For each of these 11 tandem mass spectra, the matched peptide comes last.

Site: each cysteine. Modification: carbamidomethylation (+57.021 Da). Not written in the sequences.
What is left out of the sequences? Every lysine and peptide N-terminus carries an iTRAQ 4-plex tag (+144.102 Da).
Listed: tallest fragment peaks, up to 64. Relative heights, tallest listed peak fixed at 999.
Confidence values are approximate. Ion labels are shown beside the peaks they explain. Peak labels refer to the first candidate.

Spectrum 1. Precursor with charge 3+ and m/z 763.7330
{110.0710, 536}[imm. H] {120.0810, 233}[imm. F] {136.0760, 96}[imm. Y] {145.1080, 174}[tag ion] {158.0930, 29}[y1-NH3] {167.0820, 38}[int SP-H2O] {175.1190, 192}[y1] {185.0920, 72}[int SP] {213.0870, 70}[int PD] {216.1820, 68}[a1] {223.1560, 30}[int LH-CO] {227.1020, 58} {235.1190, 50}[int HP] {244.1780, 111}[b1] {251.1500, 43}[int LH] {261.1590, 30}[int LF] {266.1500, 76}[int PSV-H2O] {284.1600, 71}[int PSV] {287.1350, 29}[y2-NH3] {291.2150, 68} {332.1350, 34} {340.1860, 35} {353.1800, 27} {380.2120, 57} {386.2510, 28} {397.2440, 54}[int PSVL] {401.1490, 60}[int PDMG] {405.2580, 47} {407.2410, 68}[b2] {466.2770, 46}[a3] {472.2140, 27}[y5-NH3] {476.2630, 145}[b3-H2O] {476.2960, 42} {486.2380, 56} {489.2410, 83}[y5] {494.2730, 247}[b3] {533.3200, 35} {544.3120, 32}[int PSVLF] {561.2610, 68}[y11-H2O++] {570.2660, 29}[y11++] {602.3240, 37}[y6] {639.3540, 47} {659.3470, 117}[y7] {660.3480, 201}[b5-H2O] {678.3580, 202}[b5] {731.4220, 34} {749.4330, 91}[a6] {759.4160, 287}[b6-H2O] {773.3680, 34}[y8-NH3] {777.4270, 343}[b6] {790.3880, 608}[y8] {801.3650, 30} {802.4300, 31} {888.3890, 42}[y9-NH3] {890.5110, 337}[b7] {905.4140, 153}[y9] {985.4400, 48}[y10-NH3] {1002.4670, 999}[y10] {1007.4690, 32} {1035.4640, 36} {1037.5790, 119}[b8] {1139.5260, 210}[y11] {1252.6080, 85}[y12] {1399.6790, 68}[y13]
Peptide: VYSPSVLFLHPDMGIGGAER
ID confidence: almost certain, 99%
Alternative assignments: none in contention
Modified residues: only the fixed ones
Monoisotopic mass: 2288.1745 Da
Share of listed intensity explained: 91%
Source protein: Alpha-1,3/1,6-mannosyltransferase ALG2 (Alg2, Q9DBE8)
Location: 12-31
Organism: Mus musculus
Neutral mass: 2288.177 Da
Stretches of unproven order: P4-S5, G16-E19

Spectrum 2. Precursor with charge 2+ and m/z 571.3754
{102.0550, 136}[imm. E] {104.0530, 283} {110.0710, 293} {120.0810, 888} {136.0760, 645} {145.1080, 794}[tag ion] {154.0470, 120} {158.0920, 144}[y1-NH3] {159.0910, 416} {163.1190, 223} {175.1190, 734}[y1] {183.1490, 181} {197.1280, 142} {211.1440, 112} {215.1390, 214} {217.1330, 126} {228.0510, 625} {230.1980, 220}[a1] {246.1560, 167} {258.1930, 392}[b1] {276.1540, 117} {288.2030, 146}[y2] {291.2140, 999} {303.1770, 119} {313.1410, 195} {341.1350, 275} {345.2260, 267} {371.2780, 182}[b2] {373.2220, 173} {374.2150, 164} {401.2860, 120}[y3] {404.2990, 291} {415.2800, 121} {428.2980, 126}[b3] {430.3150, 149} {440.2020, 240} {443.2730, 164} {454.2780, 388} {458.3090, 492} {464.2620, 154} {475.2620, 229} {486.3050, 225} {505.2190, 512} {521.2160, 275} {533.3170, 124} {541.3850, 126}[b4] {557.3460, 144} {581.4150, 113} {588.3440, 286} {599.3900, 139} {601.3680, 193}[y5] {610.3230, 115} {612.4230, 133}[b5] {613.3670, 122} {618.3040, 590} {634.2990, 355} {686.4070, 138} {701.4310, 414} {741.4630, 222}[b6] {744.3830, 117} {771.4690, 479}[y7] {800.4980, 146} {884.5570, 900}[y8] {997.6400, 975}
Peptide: LLGLAELLR
ID confidence: almost certain, 99%
Alternative assignments: none in contention
Modified residues: only the fixed ones
Monoisotopic mass: 1140.7352 Da
Share of listed intensity explained: 27%
Source protein: Neuroblastoma amplified sequence (Nbas, E9Q411)
Location: 1261-1269
Organism: Mus musculus
Neutral mass: 1140.736 Da
Stretches of unproven order: none

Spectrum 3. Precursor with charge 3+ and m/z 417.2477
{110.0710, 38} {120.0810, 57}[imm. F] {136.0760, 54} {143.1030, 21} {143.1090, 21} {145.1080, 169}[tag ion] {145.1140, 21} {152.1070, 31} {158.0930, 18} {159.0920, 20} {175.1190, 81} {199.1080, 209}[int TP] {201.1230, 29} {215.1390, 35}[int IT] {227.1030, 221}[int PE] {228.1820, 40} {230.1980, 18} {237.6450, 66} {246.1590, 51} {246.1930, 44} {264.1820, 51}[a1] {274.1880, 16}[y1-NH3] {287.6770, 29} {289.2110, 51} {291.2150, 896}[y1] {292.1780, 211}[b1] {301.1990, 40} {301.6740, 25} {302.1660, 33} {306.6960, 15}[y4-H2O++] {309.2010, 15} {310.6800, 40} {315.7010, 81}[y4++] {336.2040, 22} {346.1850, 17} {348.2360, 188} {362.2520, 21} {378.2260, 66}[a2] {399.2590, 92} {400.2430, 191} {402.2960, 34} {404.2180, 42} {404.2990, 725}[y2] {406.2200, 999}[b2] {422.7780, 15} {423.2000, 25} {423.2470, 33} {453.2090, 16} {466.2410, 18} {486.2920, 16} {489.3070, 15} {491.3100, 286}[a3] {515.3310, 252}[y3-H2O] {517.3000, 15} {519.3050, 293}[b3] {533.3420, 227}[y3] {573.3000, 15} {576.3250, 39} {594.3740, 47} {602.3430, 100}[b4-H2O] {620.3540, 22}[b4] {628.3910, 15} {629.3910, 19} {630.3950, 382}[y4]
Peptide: FNITPEIK
ID confidence: highly likely, 90%
Alternative assignments: none in contention
Modified residues: only the fixed ones
Monoisotopic mass: 1248.7322 Da
Share of listed intensity explained: 76%
Source protein: Carnitine O-acetyltransferase (Crat, P47934)
Location: 383-390
Organism: Mus musculus
Neutral mass: 1248.721 Da
Stretches of unproven order: none

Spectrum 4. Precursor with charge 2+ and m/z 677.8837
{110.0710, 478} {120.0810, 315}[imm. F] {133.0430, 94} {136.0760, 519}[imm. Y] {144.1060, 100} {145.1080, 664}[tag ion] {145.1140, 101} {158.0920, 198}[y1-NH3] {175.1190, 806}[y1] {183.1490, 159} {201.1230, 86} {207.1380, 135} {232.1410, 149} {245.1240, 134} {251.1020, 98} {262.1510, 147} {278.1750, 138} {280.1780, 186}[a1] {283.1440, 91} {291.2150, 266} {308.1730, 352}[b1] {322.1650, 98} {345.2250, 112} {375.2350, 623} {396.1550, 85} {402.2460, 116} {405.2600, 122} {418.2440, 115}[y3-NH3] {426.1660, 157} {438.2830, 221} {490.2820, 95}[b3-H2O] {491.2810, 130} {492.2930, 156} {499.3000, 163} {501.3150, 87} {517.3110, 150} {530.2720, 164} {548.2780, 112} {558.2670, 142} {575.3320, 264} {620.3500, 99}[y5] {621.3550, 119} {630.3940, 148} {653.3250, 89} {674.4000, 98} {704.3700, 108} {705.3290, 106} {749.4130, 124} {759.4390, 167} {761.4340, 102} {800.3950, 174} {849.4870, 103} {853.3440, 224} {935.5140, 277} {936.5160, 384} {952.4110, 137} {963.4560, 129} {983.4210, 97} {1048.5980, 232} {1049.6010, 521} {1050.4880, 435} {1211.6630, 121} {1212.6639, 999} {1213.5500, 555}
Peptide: YLSVQGQLFR
ID confidence: highly likely, 90%
Alternative assignments: none in contention
Modified residues: only the fixed ones
Monoisotopic mass: 1353.7527 Da
Share of listed intensity explained: 24%
Source protein: Mitochondrial carrier homolog 1 (Mtch1, Q791T5)
Location: 362-371
Organism: Mus musculus
Neutral mass: 1353.753 Da
Stretches of unproven order: L2-Q5, G6-F9

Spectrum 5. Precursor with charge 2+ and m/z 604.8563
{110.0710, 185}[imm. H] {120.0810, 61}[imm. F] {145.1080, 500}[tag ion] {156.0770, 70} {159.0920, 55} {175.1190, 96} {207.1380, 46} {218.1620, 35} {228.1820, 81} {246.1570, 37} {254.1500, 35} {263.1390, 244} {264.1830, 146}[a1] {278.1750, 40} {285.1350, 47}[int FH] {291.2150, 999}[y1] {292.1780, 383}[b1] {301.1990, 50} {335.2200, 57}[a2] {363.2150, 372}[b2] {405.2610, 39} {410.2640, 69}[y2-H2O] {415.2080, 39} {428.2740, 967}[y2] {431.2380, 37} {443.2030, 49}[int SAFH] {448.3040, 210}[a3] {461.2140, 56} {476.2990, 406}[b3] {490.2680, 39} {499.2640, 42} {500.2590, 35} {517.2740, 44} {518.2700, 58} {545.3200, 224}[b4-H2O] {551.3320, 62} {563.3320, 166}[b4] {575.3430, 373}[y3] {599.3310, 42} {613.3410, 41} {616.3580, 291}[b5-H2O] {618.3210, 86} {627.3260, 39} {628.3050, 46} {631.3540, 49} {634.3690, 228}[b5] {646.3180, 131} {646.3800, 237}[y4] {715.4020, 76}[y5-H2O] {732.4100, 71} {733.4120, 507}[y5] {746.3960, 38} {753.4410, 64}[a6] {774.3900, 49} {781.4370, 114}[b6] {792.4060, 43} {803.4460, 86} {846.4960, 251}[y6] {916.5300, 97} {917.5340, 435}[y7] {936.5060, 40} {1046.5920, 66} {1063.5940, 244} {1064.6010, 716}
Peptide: FALSAFHK
ID confidence: almost certain, 99%
Alternative assignments: none in contention
Modified residues: only the fixed ones
Monoisotopic mass: 1207.6957 Da
Share of listed intensity explained: 70%
Source protein: Cystatin E2 (Cstdc2, Q9D264)
Location: 43-50
Organism: Mus musculus
Neutral mass: 1207.698 Da
Stretches of unproven order: none

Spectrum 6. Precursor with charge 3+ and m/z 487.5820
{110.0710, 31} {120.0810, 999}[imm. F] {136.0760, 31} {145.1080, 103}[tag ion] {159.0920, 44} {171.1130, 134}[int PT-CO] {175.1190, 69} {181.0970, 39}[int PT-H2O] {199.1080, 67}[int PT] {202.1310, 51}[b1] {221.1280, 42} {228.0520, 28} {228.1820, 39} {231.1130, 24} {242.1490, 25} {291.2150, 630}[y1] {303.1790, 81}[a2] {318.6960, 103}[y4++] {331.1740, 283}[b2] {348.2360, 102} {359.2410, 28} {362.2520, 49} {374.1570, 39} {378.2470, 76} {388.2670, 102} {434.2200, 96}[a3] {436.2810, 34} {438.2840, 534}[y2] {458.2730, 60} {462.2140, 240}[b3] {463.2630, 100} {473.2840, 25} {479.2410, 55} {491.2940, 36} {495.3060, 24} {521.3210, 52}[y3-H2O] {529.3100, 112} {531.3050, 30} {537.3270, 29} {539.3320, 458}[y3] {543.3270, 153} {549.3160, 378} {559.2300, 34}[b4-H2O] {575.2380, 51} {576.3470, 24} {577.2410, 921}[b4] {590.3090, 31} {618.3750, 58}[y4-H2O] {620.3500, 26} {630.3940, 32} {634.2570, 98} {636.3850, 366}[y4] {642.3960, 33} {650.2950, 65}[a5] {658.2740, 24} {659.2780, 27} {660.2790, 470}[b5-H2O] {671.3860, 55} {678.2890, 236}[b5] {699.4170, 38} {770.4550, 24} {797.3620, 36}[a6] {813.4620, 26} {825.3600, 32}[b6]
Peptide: GEMDTFPTFK
ID confidence: almost certain, 99%
Alternative assignments: none in contention
Modified residues: only the fixed ones
Monoisotopic mass: 1459.7261 Da
Share of listed intensity explained: 73%
Source protein: ATP synthase peripheral stalk subunit F6, mitochondrial (Atp5pf, P97450)
Location: 85-94
Organism: Mus musculus
Neutral mass: 1459.724 Da
Stretches of unproven order: none

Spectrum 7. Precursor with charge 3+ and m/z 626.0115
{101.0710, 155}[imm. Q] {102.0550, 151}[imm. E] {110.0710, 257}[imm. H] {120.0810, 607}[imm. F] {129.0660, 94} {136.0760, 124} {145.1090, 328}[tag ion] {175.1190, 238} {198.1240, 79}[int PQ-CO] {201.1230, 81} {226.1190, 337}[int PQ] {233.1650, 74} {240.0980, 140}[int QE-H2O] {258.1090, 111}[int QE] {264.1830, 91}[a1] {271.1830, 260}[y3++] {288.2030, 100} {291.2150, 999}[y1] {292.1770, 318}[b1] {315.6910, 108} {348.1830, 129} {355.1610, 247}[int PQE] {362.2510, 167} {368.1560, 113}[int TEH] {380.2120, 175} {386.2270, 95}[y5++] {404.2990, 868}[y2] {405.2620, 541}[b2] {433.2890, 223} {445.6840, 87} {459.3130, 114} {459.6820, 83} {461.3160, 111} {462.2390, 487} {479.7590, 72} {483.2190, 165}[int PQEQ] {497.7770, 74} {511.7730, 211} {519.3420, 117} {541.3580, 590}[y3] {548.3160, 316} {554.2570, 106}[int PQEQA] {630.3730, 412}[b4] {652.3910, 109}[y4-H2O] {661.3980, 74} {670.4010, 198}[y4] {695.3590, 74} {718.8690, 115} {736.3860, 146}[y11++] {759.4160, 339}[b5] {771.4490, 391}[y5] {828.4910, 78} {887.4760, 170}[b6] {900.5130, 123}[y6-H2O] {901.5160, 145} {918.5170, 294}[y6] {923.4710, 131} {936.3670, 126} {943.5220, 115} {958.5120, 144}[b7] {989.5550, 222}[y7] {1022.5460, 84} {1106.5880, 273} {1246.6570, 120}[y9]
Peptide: FLPQEQAFTEHLK
ID confidence: almost certain, 99%
Alternative assignments: none in contention
Modified residues: only the fixed ones
Monoisotopic mass: 1875.0134 Da
Share of listed intensity explained: 68%
Source protein: Piercer of microtubule wall 2 protein (Pierce2, V9GXK1)
Location: 81-93
Organism: Mus musculus
Neutral mass: 1875.013 Da
Stretches of unproven order: P3-Q4

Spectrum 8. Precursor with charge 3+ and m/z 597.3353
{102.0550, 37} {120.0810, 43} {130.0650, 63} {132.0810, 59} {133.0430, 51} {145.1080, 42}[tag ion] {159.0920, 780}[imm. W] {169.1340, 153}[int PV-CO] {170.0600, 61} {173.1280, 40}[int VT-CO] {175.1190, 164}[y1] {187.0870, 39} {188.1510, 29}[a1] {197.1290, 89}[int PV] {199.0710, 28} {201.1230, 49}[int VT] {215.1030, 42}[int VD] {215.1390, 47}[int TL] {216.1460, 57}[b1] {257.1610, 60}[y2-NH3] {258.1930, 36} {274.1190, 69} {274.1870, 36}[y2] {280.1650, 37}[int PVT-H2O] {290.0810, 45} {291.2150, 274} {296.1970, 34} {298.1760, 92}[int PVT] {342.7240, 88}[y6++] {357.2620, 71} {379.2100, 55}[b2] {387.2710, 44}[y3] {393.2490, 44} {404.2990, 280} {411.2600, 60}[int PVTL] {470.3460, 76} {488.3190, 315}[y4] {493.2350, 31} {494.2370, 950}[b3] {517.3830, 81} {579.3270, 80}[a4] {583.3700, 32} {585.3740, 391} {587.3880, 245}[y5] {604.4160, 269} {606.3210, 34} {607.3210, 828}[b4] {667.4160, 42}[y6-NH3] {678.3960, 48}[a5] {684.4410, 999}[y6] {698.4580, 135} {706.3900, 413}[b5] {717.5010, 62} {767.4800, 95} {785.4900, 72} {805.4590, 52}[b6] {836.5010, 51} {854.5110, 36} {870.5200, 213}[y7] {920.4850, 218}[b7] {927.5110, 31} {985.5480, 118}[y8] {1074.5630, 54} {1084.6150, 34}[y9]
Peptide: AYDLVVDWPVTLVR
ID confidence: almost certain, 99%
Alternative assignments: none in contention
Modified residues: only the fixed ones
Monoisotopic mass: 1788.9896 Da
Share of listed intensity explained: 71%
Source protein: NADH dehydrogenase [ubiquinone] 1 beta subcomplex subunit 10 (Ndufb10, Q9DCS9)
Location: 36-49
Organism: Mus musculus
Neutral mass: 1788.984 Da
Stretches of unproven order: none

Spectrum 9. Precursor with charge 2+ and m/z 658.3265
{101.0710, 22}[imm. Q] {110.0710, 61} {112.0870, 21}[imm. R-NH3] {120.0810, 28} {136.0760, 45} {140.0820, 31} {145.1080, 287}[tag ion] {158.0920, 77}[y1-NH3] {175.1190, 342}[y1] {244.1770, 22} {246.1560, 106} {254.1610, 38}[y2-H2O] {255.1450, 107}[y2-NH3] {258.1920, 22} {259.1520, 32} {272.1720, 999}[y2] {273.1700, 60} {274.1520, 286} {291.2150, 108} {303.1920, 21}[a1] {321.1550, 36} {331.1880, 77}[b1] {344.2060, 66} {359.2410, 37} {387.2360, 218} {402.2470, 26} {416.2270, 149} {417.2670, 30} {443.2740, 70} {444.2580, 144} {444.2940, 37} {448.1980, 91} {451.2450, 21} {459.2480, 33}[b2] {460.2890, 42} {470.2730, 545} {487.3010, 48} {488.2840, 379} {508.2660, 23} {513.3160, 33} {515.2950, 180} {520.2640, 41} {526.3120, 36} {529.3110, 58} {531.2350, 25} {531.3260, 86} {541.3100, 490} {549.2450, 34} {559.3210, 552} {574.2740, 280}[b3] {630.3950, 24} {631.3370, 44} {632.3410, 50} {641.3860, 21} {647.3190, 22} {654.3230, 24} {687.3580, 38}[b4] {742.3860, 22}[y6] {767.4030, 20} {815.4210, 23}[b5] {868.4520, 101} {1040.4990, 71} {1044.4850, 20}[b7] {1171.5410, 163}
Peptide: WQDIQNDPR
ID confidence: almost certain, 99%
Alternative assignments: none in contention
Modified residues: only the fixed ones
Monoisotopic mass: 1314.6438 Da
Share of listed intensity explained: 33%
Neutral mass: 1314.638 Da
Stretches of unproven order: N6-D7

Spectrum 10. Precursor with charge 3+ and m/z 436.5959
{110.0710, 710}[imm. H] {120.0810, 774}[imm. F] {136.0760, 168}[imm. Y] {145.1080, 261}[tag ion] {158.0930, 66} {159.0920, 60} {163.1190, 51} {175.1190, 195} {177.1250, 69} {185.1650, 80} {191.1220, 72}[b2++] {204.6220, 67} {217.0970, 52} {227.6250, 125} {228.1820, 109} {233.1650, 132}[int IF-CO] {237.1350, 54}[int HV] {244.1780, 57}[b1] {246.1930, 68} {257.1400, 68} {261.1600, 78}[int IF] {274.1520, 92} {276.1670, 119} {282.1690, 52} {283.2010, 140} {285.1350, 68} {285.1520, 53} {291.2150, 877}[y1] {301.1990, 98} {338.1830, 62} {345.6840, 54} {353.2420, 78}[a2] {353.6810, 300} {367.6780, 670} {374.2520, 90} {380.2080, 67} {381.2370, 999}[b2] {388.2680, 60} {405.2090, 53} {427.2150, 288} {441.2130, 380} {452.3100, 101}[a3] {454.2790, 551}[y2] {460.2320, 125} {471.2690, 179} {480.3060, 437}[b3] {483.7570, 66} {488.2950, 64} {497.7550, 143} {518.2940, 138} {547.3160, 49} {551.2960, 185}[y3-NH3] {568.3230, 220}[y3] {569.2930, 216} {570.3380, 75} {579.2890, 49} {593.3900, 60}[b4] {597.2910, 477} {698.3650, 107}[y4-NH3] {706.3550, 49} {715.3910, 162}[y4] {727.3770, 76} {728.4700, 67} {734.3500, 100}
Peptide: VHVIFNYK
ID confidence: almost certain, 99%
Alternative assignments: none in contention
Modified residues: only the fixed ones
Monoisotopic mass: 1306.7641 Da
Share of listed intensity explained: 52%
Source protein: Calreticulin (Calr, P14211)
Location: 144-151
Organism: Mus musculus
Neutral mass: 1306.766 Da
Stretches of unproven order: none

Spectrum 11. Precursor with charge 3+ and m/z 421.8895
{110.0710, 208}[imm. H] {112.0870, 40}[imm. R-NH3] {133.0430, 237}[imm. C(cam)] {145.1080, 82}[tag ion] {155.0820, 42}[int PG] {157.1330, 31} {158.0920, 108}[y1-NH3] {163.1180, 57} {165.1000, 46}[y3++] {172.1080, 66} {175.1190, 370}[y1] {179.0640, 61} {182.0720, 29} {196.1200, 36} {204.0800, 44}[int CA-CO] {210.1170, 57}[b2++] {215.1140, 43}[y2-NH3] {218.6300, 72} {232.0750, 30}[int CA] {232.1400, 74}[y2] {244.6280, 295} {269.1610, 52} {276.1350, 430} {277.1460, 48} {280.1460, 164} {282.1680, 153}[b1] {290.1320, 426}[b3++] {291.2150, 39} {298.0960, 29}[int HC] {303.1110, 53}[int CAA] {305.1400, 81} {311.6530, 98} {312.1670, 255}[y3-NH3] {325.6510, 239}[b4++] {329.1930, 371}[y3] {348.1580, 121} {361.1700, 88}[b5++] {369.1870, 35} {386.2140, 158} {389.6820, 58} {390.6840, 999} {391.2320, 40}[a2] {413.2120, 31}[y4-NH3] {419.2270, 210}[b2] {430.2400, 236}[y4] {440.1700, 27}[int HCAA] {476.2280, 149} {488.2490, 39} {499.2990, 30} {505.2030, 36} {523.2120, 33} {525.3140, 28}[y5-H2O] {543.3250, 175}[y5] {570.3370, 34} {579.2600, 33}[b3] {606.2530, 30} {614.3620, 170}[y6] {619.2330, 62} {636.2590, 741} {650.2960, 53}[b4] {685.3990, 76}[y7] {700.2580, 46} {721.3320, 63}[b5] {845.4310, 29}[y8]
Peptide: HHCAAITPGR
ID confidence: almost certain, 99%
Alternative assignments: none in contention
Modified residues: only the fixed ones
Monoisotopic mass: 1262.6424 Da
Share of listed intensity explained: 50%
Source protein: Golgi apparatus protein 1 (Glg1, Q61543)
Location: 1073-1082
Organism: Mus musculus
Neutral mass: 1262.647 Da
Stretches of unproven order: none

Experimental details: The sample was sourced from Mus musculus. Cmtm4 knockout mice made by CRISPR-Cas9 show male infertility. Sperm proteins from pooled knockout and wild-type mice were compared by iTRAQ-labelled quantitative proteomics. The sample: material: sperm; itraq mix: Cmtm4 knockout and wild type. The protein sample was treated with trypsin for digestion. Note that the instrument was Q Exactive.